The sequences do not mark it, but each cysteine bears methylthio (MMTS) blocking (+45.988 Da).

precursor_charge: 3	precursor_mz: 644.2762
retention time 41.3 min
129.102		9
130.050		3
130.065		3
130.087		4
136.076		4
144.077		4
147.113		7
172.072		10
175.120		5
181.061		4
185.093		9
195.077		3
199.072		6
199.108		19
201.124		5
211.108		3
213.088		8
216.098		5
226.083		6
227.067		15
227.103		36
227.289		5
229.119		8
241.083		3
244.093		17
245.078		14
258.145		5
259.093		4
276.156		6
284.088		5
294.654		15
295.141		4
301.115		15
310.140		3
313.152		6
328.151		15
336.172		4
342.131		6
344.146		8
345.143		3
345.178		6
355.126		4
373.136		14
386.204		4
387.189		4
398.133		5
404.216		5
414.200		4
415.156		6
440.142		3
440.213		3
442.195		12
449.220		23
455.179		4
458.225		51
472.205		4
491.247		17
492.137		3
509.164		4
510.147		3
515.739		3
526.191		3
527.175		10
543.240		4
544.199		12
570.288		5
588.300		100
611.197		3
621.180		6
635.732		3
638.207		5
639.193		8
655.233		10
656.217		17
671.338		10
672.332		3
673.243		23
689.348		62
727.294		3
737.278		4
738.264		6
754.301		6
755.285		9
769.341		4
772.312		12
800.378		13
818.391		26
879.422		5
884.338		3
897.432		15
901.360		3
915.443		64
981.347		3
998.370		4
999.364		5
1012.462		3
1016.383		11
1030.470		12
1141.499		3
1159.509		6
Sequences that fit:
* NGENEEVEDPETPSQEK, confident
Precursor mass error: -0.4 ppm | Matched intensity: 89% | Cleavages seen: 15 of 16
Assigned peaks: [(129.102, "y_1-18"), (130.087, "y_1-17"), (144.077, "a_2"), (147.113, "y_1"), (172.072, "b_2"), (185.093, "int. PS"), (199.108, "int. TP"), (201.124, "int. EV-28"), (211.108, "int. EV-18"), (213.088, "int. DP"), (216.098, "int. SQ"), (226.083, "int. EN-18"), (227.067, "int. ED-18"), (227.103, "int. PE"), (229.119, "int. EV"), (241.083, "int. EE-18"), (244.093, "int. EN"), (245.078, "int. ED"), (258.145, "y_2-18"), (259.093, "int. EE"), (276.156, "y_2"), (284.088, "b_3-17"), (294.654, "y_5^2"), (295.141, "int. PSQ-18"), (301.115, "b_3"), (310.140, "int. PET-18"), (313.152, "int. PSQ"), (328.151, "int. PET"), (336.172, "y_6-18^2"), (342.131, "int. EDP"), (344.146, "int. VED"), (345.143, "int. SQE"), (345.178, "y_6^2"), (355.126, "int. ENE-18"), (373.136, "int. ENE"), (386.204, "y_3-18"), (387.189, "y_3-17"), (398.133, "b_4-17"), (404.216, "y_3"), (414.200, "int. TPSQ"), (415.156, "b_4"), (442.195, "int. PSQE"), (449.220, "y_8-18^2"), (458.225, "y_8^2"), (472.205, "int. NEEV"), (491.247, "y_4"), (515.739, "y_9^2"), (526.191, "b_5-18"), (527.175, "b_5-17"), (544.199, "b_5"), (570.288, "y_5-18"), (588.300, "y_5"), (655.233, "b_6-18"), (656.217, "b_6-17"), (671.338, "y_6-18"), (673.243, "b_6"), (689.348, "y_6"), (754.301, "b_7-18"), (755.285, "b_7-17"), (772.312, "b_7"), (800.378, "y_7-18"), (818.391, "y_7"), (897.432, "y_8-18"), (901.360, "b_8"), (915.443, "y_8"), (998.370, "b_9-18"), (999.364, "b_9-17"), (1012.462, "y_9-18"), (1016.383, "b_9"), (1030.470, "y_9"), (1141.499, "y_10-18"), (1159.509, "y_10")]

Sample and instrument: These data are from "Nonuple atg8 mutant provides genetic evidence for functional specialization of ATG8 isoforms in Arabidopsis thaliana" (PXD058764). Organism of origin: Arabidopsis thaliana. The sample: strain: Col-0; material: seedlings, 7-day-old; extract: streptavidin pull-down of biotinylated proteins, on-bead trypsin digest. Digested with trypsin. Instrument: Orbitrap Exploris 480; fragmentation: HCD.